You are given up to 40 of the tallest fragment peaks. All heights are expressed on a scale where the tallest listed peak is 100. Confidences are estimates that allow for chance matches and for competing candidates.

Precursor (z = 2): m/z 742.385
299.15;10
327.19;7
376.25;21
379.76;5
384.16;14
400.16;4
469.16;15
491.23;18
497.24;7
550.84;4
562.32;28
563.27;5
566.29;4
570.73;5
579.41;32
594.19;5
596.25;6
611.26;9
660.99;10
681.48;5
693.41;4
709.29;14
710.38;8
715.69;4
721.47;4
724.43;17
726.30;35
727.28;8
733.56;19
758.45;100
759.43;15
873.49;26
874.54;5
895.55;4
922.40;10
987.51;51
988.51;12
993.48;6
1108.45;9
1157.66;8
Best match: YYGINDPVADK[+229.1629], probability 0.99
PTMs: a TMT 6/10/11-plex tag on K11
Chemical formula: C65[13C]4H103N14[15N]O21
Calculated monoisotopic mass: 1482.7557 Da
Share of listed intensity explained: 90%
Backbone bonds with an ion: 9 of 10
Neutral mass: 1482.755 Da
Stretches of unproven order: P7-V8
What each peak is: 299.15 a2+, 327.19 b2+, 376.25 y1+, 379.76 y5++, 384.16 b3+, 469.16 a4+, 491.23 y2+, 497.24 b4+, 550.84 y8++, 562.32 y3+, 563.27 y3+ isotope, 579.41 y9++, 594.19 b5-NH3+, 611.26 b5+, 660.99 y10++, 709.29 b6-NH3+, 710.38 b6-NH3+ isotope, 726.30 b6+, 727.28 b6+ isotope, 733.56 p-H2O++, 758.45 y5+, 759.43 y5+ isotope, 873.49 y6+, 874.54 y6+ isotope, 922.40 b8+, 987.51 y7+, 988.51 y7+ isotope, 993.48 b9+, 1108.45 b10+, 1157.66 y9+

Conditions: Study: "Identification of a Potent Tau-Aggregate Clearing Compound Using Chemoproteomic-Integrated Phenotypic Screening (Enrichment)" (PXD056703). In terms of species, the sample is from Homo sapiens. The sample: strain: SH-SY5Y; material: cell lysate; extract: streptavidin enrichment of probe-labelled proteins. The protein sample was treated with trypsin for digestion. Instrument = Orbitrap Fusion Lumos; fragmentation = CID. Fragment tolerance: 0.5 m/z.